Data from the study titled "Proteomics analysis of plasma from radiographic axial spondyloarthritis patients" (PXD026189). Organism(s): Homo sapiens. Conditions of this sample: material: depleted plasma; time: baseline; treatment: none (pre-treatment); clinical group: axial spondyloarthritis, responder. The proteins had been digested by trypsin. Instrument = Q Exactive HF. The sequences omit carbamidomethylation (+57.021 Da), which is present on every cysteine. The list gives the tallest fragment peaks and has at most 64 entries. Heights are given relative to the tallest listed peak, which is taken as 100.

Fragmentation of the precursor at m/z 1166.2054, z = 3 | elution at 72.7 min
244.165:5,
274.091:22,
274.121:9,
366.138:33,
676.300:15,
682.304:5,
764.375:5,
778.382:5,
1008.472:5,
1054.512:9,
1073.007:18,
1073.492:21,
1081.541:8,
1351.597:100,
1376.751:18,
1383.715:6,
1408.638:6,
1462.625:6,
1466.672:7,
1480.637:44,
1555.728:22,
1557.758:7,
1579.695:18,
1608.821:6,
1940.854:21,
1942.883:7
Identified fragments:
y5 682.304
y11 1351.597
y11(2+) 676.300
y12 1480.637
y13 1579.695
y16 1940.854
b2 274.121
b9 1054.512
b13 1555.728
b13(2+) 778.382
b17(2+) 1008.472
b18(2+) 1073.007
y12-18 1462.625
y24-17(2+) 1466.672
Ranking:
1. LCMAALKHQ[Deamidated]PQEFPTYVEPTNDEICEAFR at M+1 - very likely
2. LCMAALKHQPQ[Deamidated]EFPTYVEPTNDEICEAFR at M+1 - long shot
Monoisotopic mass: 3494.5945 Da
Share of listed intensity explained: 66%
Bonds covered: 7 of 28
Neutral mass: 3495.594 Da (M+1 peak)